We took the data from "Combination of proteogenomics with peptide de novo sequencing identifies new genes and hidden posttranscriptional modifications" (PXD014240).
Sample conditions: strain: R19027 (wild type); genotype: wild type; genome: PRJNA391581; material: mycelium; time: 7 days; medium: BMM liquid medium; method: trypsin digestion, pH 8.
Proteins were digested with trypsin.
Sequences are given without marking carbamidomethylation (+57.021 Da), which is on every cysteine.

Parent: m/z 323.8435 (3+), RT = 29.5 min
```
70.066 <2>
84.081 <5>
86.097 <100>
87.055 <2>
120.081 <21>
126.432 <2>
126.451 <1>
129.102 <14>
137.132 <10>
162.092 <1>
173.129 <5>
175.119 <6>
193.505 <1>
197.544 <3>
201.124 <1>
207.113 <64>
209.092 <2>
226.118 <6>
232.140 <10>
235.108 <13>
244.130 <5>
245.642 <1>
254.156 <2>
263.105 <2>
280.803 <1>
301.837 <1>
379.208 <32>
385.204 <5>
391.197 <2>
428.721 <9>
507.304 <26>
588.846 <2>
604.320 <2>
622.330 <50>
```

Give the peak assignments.
m/z 175.12: y1 +R
m/z 232.14: y2 +G
m/z 379.21: y3 +F
m/z 507.30: y4 +K
m/z 254.16: y4^2+
m/z 622.33: y5 +D
m/z 385.20: y6^2+ +F
m/z 428.72: y7^2+ +S
m/z 201.12: b2 +IS
m/z 245.64: y4-NH3^2+
m/z 604.32: y5-H2O
m/z 173.13: a2
m/z 207.11: int. SF-CO
m/z 235.11: int. SF
m/z 244.13: int. DK
m/z 263.11: int. FD
m/z 391.20: int. FDK
m/z 84.08: Imm-K-NH3
m/z 86.10: Imm-L/I
m/z 120.08: Imm-F

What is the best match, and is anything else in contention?
- ISFDKFGR [confident]

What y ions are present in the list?
y1, y2, y3, y4, y5, y6 and y7.

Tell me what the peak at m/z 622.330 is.
m/z 622.330 represents y5, namely the last 5 residues (DKFGR), charge 1+.